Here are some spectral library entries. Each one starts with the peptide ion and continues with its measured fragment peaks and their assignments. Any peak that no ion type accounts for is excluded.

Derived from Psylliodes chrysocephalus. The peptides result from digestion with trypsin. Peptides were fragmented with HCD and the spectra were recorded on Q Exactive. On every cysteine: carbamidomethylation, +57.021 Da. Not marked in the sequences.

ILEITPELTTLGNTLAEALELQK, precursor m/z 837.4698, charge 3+
185.128  70 internal-LA; 187.144  179 internal-IT-CO; 197.129  133 internal-IT-H2O;
199.180  909 a2; 201.086  64 internal-AE; 215.138  270 internal-IT;
216.098  84 internal-NT; 227.103  197 internal-PE; 227.175  892 b2;
243.133  372 internal-LE; 258.145  162 y2-NH3; 275.171  132 y2;
285.155  141 internal-LGN; 314.171  76 internal-LAE; 326.171  174 internal-EIT-H2O;
340.186  205 internal-PEL; 344.180  67 internal-EIT; 356.218  923 b3;
388.256  300 y3; 441.236  195 internal-EITP; 441.307  128 a4;
457.269  282 internal-LEIT; 469.301  216 b4; 517.298  425 y4;
542.358  69 a5; 552.338  224 b5-H2O; 570.352  408 b5;
630.381  298 y5; 701.421  387 y6; 796.444  145 b7;
830.462  500 y7; 901.499  1000 y8; 962.516  199 y18-NH3++;
971.029  82 y18++; 1014.583  503 y9; 1115.623  77 y10;
1268.684  147 y12-H2O; 1269.662  192 y12-NH3; 1286.695  534 y12;
1399.771  65 y13
Confidence: 0.99

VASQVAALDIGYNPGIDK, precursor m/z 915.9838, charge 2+
129.102  62 y1-H2O; 143.118  68 a2; 147.113  91 y1;
171.113  237 b2; 200.140  70 internal-QV-CO; 216.098  288 internal-SQ;
228.134  77 internal-QV; 242.150  74 internal-VAA; 262.140  154 y2;
269.125  72 internal-NPG; 287.135  150 internal-ASQ; 315.166  149 internal-SQV;
358.209  58 a4; 368.193  266 b4-H2O; 369.175  108 b4-NH3;
383.192  119 internal-PGID; 386.203  497 b4; 467.265  82 b5-H2O;
468.248  106 b5-NH3; 485.273  244 b5; 511.290  145 y5-H2O;
529.298  1000 y5; 538.300  79 b6-H2O; 556.308  130 b6;
626.315  60 y6-NH3; 627.346  125 b7; 643.340  285 y6;
740.432  65 b8; 806.404  106 y7; 855.458  76 b9;
863.425  506 y8; 976.509  289 y9; 1091.536  494 y10;
1275.658  437 y12; 1346.696  713 y13; 1445.760  191 y14
Confidence: 0.99

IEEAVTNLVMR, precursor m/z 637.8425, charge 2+
102.055  94 imm. E; 104.053  79 imm. M; 143.118  163 internal-AV-CO;
158.092  122 y1-NH3; 171.111  96 internal-AV; 173.127  93 internal-VT-CO;
175.119  1000 y1; 183.111  63 internal-VT-H2O; 185.165  122 internal-LV-CO;
200.139  196 internal-NL-CO; 201.085  89 internal-EA; 201.122  98 internal-VT;
213.158  78 internal-LV; 215.139  798 a2; 228.135  118 internal-NL;
243.134  991 b2; 259.090  98 internal-EE; 306.160  118 y2;
312.117  87 internal-EEA-H2O; 330.129  148 internal-EEA; 372.176  281 b3;
405.228  137 y3; 429.200  95 internal-EEAV; 443.213  145 b4;
632.357  202 y5; 733.402  756 y6; 832.473  471 y7;
903.508  436 y8; 1032.549  791 y9; 1161.594  175 y10
Confidence: 0.99